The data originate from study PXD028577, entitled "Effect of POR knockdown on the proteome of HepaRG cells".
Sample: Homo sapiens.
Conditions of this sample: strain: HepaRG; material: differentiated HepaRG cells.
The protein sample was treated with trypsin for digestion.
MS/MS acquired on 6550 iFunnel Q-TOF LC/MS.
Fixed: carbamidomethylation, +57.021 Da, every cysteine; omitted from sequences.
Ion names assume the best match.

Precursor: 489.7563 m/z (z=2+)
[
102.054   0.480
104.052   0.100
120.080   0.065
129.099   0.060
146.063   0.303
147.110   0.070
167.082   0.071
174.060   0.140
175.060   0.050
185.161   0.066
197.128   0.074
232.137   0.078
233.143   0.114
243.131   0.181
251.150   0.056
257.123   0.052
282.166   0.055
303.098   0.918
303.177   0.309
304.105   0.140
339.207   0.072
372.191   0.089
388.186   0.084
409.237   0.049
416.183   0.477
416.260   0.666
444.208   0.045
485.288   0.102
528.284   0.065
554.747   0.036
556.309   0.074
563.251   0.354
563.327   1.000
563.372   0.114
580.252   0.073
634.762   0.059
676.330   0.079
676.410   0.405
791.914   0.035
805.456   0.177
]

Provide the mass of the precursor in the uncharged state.
In daltons, 977.498, from (m/z − 1.00728) × 2.

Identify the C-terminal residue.
R (arginine).

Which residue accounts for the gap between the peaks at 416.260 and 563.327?
gap=147.067; residue=phenylalanine (F); residue mass=147.068

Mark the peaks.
[(102.054, "immonium E"), (104.052, "immonium M"), (120.080, "immonium F"), (146.063, "a1+"), (174.060, "b1+"), (232.137, "y2+"), (243.131, "int. EL"), (282.166, "y5++"), (303.098, "b2+"), (303.177, "y3+"), (388.186, "a3+"), (416.183, "b3+"), (416.260, "y4+"), (563.251, "b4+"), (563.327, "y5+"), (676.330, "b5+"), (676.410, "y6+"), (805.456, "y7+")]

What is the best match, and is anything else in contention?
(ac)-MELFLAGR (prob. 99%)

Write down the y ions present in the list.
y2, y3, y4, y5, y6 and y7.

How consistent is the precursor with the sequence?
m/z (calc) = 489.7575; error = -2.4 ppm.

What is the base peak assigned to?
m/z 563.327 represents y5+, namely the last 5 residues (FLAGR), charge 1+.